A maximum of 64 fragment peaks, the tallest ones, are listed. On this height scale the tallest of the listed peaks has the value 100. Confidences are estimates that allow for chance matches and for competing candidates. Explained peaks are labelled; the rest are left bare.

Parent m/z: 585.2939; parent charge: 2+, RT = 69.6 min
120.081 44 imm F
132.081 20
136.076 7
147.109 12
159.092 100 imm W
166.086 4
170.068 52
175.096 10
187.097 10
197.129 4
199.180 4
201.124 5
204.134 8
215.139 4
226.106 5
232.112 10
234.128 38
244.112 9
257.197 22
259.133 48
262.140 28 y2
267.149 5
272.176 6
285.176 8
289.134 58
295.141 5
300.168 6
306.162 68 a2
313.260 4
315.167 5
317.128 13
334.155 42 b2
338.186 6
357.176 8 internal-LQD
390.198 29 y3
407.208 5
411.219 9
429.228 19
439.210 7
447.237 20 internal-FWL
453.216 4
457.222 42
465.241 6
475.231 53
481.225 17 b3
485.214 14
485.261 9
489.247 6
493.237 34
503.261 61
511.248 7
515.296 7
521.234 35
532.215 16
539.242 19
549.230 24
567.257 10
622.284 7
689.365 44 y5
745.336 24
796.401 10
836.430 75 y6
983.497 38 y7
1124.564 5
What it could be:
1. WFFWLQDK: secure, 98%
Modified residues: none; Molecular formula: C61H76N12O12; Monoisotopic mass: 1168.5706 Da; Mass error: +2.3 ppm; Intensity explained: 39%; Backbone bonds with an ion: 5 of 7; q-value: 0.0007; Observed mass: 1168.573 Da

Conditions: enzyme=trypsin.